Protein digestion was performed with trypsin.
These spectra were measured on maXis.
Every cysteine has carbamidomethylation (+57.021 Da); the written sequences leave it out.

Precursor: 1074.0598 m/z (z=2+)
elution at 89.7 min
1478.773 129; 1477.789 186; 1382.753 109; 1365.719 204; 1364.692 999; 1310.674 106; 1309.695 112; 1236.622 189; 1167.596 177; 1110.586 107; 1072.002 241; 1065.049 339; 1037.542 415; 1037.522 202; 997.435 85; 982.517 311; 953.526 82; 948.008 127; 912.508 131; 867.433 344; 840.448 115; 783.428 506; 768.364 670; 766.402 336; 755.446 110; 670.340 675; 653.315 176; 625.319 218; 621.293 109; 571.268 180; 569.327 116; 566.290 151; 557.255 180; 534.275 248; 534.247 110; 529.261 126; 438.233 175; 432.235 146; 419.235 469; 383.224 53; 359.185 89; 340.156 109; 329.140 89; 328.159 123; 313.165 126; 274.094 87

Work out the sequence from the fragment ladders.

A neutral mass of 2146.105 Da follows from the precursor at m/z 1074.0598 with charge 2+.

y ladder, read from the C-terminal end, beginning with water plus a proton (19.018):
y 419.235: +400.217 = a gap that this step does not resolve
y 534.275: +115.040 = D
y 621.293: +87.018 = S
y 768.364: +147.071 = F
y 867.433: +99.069 = V
y 1037.542: +170.109 = possibly A + V, or G + L/I
y 1236.622: +199.080 = possibly A + Q
y 1364.692: +128.070 = possibly Q, or A + G
y 1477.789: +113.097 = L/I
Remaining mass between the last y ion and MH+: 669.32 = a gap that this step does not resolve

b ions read from the N-terminal end; the starting point is a proton (1.007):
b 557.255: +556.248 = a gap that this step does not resolve
b 670.340: +113.085 = L/I
b 783.428: +113.088 = L/I
b 840.448: +57.020 = G
b 982.517: +142.069 = a gap consistent with A + A
b 1110.586: +128.069 = Q
b 1167.596: +57.010 = G

Given the precursor mass, the b ion at 840.448 and the y ion at 1236.622 break bonds that are 71.05 apart: A
Given the precursor mass, the b ion at 982.517 and the y ion at 1236.622 break bonds that are 71.02 apart: A
Given the precursor mass, the b ion at 1167.596 and the y ion at 867.433 break bonds that are 113.09 apart: L/I

Result: <556.248>LLGAAQGLVFSD<400.217>, incomplete where a mass is shown. Read L as L or I.

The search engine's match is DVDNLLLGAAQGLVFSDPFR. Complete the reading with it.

- DVDNL: calculated 556.249, observed 556.248
- PFR: calculated 400.222, observed 400.217
The peptide's calculated mass is 2146.106 Da.

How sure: firm
Fragment annotation: 1364.692 y13, 670.340 b6, 768.364 y6, 783.428 b7, 419.235 y3, 1037.542 y9, 867.433 y7, 1065.049 precursor-H2O++, 766.402 b7-NH3, 982.517 b10, 534.275 y4, 1236.622 y11, 1477.789 y14, 557.255 b5, 1167.596 b12, 653.315 b6-NH3, 529.261 a5, 328.159 int(GAAQ), 840.448 b8, 621.293 y5, 1110.586 b11